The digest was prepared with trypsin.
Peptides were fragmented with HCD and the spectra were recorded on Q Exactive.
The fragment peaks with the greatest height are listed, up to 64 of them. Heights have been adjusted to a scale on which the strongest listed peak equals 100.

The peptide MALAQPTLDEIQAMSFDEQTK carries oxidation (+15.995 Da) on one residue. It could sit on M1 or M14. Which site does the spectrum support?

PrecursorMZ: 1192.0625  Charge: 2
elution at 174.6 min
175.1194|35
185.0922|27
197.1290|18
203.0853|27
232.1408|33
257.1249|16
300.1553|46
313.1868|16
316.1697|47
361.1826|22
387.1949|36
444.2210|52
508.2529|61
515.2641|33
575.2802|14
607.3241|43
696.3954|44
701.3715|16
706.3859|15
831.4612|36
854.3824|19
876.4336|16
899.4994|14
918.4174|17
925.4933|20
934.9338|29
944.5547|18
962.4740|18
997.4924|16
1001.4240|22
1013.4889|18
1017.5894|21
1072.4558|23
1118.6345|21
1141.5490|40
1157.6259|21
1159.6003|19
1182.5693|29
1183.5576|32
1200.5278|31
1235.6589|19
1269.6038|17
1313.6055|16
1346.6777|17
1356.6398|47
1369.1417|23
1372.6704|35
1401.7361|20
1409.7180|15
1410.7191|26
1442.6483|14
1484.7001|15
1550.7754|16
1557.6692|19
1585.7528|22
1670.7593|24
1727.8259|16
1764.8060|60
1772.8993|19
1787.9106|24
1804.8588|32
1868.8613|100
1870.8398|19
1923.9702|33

With the modification at M14, the peptide reads MALAQPTLDEIQAM[Oxidation]SFDEQTK. M14 accounts for b3+ at 316.1697, b5+ at 515.2641 and y16+ at 1868.8613, which M1 cannot do.

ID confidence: high
Explained peaks: 203.0853 [b2+], 313.1868 [internal-LAQ], 316.1697 [b3+], 515.2641 [b5+], 854.3824 [y7+], 934.9338 [y16++], 1001.4240 [y8+], 1072.4558 [y9+], 1183.5576 [precursor-NH3++], 1200.5278 [y10+], 1313.6055 [y11+], 1442.6483 [y12+], 1557.6692 [y13+], 1670.7593 [y14+], 1804.8588 [y16-CH4SO+], 1868.8613 [y16+]